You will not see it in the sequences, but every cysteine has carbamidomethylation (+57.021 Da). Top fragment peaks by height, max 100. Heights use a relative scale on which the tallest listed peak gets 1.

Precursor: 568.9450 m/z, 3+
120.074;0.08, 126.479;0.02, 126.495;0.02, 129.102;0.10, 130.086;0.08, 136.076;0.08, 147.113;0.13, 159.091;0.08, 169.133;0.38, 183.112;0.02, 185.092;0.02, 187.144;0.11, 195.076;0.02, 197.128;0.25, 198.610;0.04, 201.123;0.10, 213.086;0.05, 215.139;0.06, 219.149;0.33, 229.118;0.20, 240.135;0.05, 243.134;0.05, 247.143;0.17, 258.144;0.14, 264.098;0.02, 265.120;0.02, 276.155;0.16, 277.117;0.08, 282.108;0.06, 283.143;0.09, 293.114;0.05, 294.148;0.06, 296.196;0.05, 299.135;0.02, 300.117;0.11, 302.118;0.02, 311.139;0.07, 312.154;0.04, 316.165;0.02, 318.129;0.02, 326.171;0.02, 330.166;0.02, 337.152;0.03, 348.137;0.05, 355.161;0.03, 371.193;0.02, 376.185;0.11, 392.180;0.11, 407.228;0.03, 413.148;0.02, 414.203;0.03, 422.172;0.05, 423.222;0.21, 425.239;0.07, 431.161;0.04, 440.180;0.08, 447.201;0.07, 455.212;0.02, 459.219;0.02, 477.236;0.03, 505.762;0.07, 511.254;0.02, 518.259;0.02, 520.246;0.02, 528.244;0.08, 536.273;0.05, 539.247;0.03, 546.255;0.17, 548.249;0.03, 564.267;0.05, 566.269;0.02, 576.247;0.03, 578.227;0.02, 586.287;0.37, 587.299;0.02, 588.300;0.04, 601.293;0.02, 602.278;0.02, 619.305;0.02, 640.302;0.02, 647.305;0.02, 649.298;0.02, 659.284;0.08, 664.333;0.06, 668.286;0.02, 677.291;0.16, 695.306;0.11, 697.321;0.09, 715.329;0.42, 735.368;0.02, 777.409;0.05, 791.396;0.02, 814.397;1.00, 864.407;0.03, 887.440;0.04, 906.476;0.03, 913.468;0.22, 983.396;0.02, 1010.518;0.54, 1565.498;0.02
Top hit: FVETSMPVVEYFEK (very high)
Elemental formula: C80H117N15O24S | Precursor error: +0.9 ppm | Share of listed intensity explained: 78% | Cleavages seen: 12 of 13 | Protein: Uridylate kinase (SMACR_00632, A0A8S8ZXP7) | Protein positions: 286-299 | Neutral mass: 1703.813 Da | Order not fixed by the main ion series: F1-V2
Annotation: 814.397 is y6, 1010.518 is y8, 715.329 is y5, 169.133 is int(PV-28), 586.287 is y4, 219.149 is a2, 197.128 is int(PV), 913.468 is y7, 423.222 is y3, 229.118 is int(VE), 247.143 is b2, 546.255 is b5-18, 276.155 is y2, 677.291 is b6-18, 258.144 is y2-18, 147.113 is y1, 376.185 is b3, 392.180 is int(VEY), 695.306 is b6, 300.117 is int(ETS-18), 129.102 is y1-18, 201.123 is int(VE-28), 697.321 is y5-18, 283.143 is int(YF-28), 136.076 is imm(Y), 130.086 is y1-17, 440.180 is int(EYF), 277.117 is int(FE), 311.139 is int(YF), 505.762 is y8^2+, 425.239 is int(PVVE), 536.273 is a5, 293.114 is int(EY), 564.267 is b5, 422.172 is int(EYF-18), 296.196 is int(PVV), 588.300 is int(PVVEY), 312.154 is int(VET-18), 539.247 is int(VEYF), 477.236 is b4, 330.166 is int(VET), 318.129 is int(ETS), 265.120 is int(EY-28), 459.219 is b4-18, 735.368 is int(PVVEYF)

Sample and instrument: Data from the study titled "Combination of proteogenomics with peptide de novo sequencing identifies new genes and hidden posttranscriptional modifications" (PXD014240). Sample organism: Sordaria macrospora. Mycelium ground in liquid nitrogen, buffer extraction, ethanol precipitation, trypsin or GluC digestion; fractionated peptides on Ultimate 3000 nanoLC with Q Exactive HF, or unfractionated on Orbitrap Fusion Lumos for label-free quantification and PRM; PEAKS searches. Sample details: strain: R19027 (wild type); genotype: wild type; genome: PRJNA391581; material: mycelium; time: 7 days; medium: BMM liquid medium; method: trypsin digestion, pH 8. Proteins were digested with trypsin.